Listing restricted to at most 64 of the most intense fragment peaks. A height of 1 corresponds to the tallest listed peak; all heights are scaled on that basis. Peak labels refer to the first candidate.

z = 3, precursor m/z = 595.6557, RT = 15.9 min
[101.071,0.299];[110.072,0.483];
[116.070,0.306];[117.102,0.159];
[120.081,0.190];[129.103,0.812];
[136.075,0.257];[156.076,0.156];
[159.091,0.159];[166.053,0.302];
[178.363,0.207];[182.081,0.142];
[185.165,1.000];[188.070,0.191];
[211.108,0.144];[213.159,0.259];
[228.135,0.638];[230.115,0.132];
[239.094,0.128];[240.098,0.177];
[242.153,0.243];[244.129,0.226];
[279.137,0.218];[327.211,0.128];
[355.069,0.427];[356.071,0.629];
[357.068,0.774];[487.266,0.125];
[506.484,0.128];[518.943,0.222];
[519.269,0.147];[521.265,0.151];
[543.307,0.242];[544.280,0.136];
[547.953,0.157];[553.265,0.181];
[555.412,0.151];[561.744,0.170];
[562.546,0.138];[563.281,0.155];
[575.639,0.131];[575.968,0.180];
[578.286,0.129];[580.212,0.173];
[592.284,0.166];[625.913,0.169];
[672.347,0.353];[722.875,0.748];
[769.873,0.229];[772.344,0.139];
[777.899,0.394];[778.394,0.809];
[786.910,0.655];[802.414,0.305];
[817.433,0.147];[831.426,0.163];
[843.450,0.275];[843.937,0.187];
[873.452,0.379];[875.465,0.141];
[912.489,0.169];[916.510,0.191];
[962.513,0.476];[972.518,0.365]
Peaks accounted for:
mz,ion
802.414,y6
873.452,y7
972.518,y8
543.307,y9(2+)
672.347,y11(2+)
722.875,y12(2+)
786.910,y13(2+)
843.450,y14(2+)
213.159,b2
912.489,b8
777.899,y13-H2O(2+)
778.394,y13-NH3(2+)
185.165,a2
101.071,Imm-Q
Best match: VLQTEELVANKQQRE (confidence 99%)
Mods: none | Molecular formula: C75H129N23O27 | Calculated mass: 1783.9428 Da | Explained intensity: 35% | Bond coverage: 8 of 14 | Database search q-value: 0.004 | Organism: Homo sapiens | Termini: one end was not made by the enzyme | Order not shown by the fragments: N10-E15

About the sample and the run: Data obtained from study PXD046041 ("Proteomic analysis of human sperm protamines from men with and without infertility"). The biological source of the sample is Homo sapiens. Conditions of this sample: material: sperm; extract: acid-extracted protamines, gel bands of protamine 1 and 2. Digest: chymotrypsin. Tandem mass spectra were obtained on Orbitrap Fusion Lumos.